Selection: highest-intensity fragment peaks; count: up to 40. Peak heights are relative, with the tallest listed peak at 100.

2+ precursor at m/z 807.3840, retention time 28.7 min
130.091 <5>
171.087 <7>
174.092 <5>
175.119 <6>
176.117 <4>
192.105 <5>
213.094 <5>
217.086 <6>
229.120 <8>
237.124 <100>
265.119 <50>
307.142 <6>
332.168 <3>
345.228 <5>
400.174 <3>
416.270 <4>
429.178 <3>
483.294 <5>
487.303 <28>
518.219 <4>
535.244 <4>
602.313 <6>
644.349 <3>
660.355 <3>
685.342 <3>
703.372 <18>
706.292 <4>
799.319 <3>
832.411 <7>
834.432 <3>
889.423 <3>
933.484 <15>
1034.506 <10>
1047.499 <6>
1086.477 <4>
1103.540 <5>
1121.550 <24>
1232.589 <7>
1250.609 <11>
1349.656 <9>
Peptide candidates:
  TYVESTTETDAAVAR (99%)
Modified residues: none
Organism: Corynebacterium glutamicum
Observed mass: 1612.753 Da
Assignments:
| m/z | ion |
|---|---|
| 175.119 | y1 |
| 229.120 | internal VE |
| 237.124 | a2 |
| 265.119 | b2 |
| 345.228 | y3 |
| 416.270 | y4 |
| 487.303 | y5 |
| 703.372 | y7 |
| 832.411 | y8 |
| 1034.506 | y10 |
| 1103.540 | y11-H2O |
| 1121.550 | y11 |
| 1232.589 | y12-H2O |
| 1250.609 | y12 |
| 1349.656 | y13 |

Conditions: The biological source of the sample is Corynebacterium glutamicum ATCC 13032. Conditions of this sample: strain: ATCC 13032; genotype: wild type; material: cells; medium: glucose minimal medium; time: late exponential phase; treatment: regular iron; dose: 36 µM iron. Proteins were digested with trypsin. Measured on TripleTOF 6600.